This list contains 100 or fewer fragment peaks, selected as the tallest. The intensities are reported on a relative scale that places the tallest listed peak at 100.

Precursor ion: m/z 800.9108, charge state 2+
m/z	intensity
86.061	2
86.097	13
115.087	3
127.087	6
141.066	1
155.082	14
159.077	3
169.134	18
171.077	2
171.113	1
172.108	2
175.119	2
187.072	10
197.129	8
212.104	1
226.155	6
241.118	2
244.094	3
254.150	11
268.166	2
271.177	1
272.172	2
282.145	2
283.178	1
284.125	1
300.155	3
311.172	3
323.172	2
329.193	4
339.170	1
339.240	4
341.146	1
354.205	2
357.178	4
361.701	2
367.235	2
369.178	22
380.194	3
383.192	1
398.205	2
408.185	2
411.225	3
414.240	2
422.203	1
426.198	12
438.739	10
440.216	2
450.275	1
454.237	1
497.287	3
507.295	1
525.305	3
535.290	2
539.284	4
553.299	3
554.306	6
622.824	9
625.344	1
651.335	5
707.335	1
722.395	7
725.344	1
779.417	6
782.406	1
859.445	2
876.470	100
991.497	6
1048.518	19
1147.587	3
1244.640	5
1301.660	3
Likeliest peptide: GELGPVGN(+0.98)PGPAGPAGPR
P(correct): 99%
Could also be: none close
Elemental formula: C69H109N21O23 | Calculated mass: 1599.8005 Da | Share of listed intensity explained: 84% | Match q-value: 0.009
What each peak is:
  86.097 imm. L/I
  127.087 GP-CO internal
  155.082 GP internal
  159.077 a2
  169.134 PV-CO internal
  171.113 LG internal
  175.119 y1
  187.072 b2
  197.129 PV internal
  254.150 GPV internal
  268.166 LGP internal
  272.172 y2
  282.145 b3-H2O
  300.155 b3
  311.172 GPVG internal
  323.172 PGPA internal
  329.193 y3
  339.170 b4-H2O
  357.178 b4
  367.235 LGPV internal
  369.178 PVGN(+0.98) internal
  380.194 PGPAG internal
  438.739 y10^2
  497.287 y5
  525.305 a6
  535.290 b6-H2O
  553.299 b6
  554.306 y6
  622.824 y14^2
  625.344 y7
  651.335 y15^2
  707.335 b8-H2O
  722.395 y8
  725.344 b8
  779.417 y9
  859.445 y10-NH3
  876.470 y10
  991.497 y11
  1048.518 y12
  1147.587 y13
  1244.640 y14
  1301.660 y15

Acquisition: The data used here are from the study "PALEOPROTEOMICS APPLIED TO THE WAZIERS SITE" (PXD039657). Conditions of this sample: material: ancient bone (Pleistocene); extract: eFASP tryptic digest. Digestion was done with trypsin. Acquired on Q Exactive Plus.